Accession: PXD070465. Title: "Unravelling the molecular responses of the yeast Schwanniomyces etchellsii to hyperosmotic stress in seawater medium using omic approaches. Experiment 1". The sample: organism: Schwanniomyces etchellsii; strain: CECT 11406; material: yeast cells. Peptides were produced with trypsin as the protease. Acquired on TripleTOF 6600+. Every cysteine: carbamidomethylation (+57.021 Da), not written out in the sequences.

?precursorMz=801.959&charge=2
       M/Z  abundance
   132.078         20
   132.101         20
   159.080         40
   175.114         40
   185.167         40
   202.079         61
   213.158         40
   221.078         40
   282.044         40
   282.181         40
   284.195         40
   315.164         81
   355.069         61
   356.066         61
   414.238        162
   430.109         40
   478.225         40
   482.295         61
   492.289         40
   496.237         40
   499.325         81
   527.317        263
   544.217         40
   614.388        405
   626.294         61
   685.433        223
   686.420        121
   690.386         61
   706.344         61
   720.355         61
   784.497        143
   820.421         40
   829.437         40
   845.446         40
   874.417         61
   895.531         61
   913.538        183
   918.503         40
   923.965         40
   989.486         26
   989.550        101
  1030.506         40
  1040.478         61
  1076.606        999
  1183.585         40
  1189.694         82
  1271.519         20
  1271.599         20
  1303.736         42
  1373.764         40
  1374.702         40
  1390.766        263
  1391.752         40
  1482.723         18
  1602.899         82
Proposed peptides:
1. LVSNIYEVAPGVLTK	99%
Modifications: none | Elemental formula: C74H123N17O22 | Matched intensity: 66% | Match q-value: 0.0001 | Measured neutral mass: 1601.903 Da | Order not shown by the fragments: L1-V2, P10-K15
Fragment ions: a2 185.167, b2 213.158, b3-H2O 282.181, b4 414.238, y5-H2O 499.325, b5 527.317, y6 614.388, y7 685.433, b6 690.386, y8 784.497, y9-H2O 895.531, y9 913.538, b8 918.503, b9 989.550, y10 1076.606, y11 1189.694, y12 1303.736, y13-NH3 1373.764, y13 1390.766